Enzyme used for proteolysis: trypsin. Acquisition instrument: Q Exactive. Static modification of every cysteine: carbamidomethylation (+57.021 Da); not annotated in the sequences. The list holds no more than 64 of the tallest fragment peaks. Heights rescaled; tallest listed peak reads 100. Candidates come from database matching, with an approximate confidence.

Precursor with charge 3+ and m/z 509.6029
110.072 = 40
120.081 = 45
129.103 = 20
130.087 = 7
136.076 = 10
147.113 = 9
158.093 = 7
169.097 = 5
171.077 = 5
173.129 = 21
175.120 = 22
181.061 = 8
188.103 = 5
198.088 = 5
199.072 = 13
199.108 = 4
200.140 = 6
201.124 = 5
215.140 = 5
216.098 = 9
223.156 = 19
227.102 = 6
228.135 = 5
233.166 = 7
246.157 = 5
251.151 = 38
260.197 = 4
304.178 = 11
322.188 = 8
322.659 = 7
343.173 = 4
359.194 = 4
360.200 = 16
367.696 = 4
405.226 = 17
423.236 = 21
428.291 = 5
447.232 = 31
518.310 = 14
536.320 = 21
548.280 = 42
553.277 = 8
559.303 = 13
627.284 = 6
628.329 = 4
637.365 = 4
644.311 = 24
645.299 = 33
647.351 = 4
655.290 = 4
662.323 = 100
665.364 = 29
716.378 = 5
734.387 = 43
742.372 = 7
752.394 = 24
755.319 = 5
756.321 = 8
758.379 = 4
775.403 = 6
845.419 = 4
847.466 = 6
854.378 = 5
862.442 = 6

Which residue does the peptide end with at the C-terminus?
Arginine, i.e. R.

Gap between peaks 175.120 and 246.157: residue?
A difference of 71.037 is observed; it matches alanine (A), residue mass 71.037.

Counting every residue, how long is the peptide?
Length: 14 residues.

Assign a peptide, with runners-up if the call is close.
HLATLESINTSNAR (0.99)

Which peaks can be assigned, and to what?
175.120 [y1]; 246.157 [y2]; 360.200 [y3]; 447.232 [y4]; 548.280 [y5]; 662.323 [y6]; 775.403 [y7]; 862.442 [y8]; 251.151 [b2]; 322.188 [b3]; 423.236 [b4]; 536.320 [b5]; 665.364 [b6]; 752.394 [b7]; 158.093 [y1-NH3]; 343.173 [y3-NH3]; 644.311 [y6-H2O]; 645.299 [y6-NH3]; 322.659 [y6-H2O^2]; 758.379 [y7-NH3]; 845.419 [y8-NH3]; 304.178 [b3-H2O]; 405.226 [b4-H2O]; 518.310 [b5-H2O]; 647.351 [b6-H2O]; 734.387 [b7-H2O]; 367.696 [b7-H2O^2]; 847.466 [b8-H2O]; 223.156 [a2]; 637.365 [a6]; 173.129 [internal SI-CO]; 188.103 [internal NT-CO]; 198.088 [internal NT-H2O]; 200.140 [internal IN-CO]; 201.124 [internal SI]; 215.140 [internal TL]; 216.098 [internal NT]; 228.135 [internal IN]; 110.072 [Imm-H]

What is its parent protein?
NAD-dependent epimerase/dehydratase domain-containing protein (MDCFG202_LOCUS242720, A0A9N8RCY3, Gibberella zeae), residues 205 to 218; number of other genes with the same peptide: 1.